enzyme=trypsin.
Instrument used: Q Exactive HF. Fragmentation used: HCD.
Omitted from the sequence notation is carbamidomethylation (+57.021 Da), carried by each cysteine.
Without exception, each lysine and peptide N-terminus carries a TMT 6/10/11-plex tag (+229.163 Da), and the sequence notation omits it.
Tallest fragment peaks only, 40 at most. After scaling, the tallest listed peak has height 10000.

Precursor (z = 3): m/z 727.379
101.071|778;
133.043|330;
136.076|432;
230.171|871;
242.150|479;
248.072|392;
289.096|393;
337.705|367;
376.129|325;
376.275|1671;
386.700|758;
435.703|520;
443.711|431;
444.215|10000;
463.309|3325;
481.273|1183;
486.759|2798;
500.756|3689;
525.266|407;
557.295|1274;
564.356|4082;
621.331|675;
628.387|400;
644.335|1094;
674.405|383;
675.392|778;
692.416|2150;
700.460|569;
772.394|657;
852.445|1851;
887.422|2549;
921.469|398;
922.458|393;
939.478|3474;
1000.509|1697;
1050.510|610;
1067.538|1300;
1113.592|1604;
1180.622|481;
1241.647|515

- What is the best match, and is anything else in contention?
  NHYQDILQSCQTSK (secure)

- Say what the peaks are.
  101.071 [immonium Q]; 133.043 [immonium C(cam)]; 136.076 [immonium Y]; 230.171 [whole tag]; 242.150 [internal LQ]; 248.072 [internal SC]; 289.096 [internal CQ]; 337.705 [y4-H2O++]; 376.129 [internal QSC]; 376.275 [y1+]; 386.700 [b4++]; 435.703 [b5-NH3++]; 444.215 [b5++]; 463.309 [y2+]; 481.273 [b2+]; 500.756 [b6++]; 525.266 [y7-H2O++]; 557.295 [b7++]; 564.356 [y3+]; 621.331 [b8++]; 644.335 [b3+]; 674.405 [y4-H2O+]; 675.392 [y4-NH3+]; 692.416 [y4+]; 772.394 [b4+]; 852.445 [y5+]; 887.422 [b5+]; 921.469 [y6-H2O+]; 922.458 [y6-NH3+]; 939.478 [y6+]; 1000.509 [b6+]; 1050.510 [y7-NH3+]; 1067.538 [y7+]; 1113.592 [b7+]; 1180.622 [y8+]; 1241.647 [b8+]

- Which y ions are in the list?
  y1, y2, y3, y4, y5, y6, y7 and y8.

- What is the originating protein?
  Multiple inositol polyphosphate phosphatase 1 (Minpp1, O35217), residues 454 to 467; the same sequence is also encoded elsewhere (other genes: 1).

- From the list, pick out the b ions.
  b2, b3, b4, b5, b6, b7 and b8.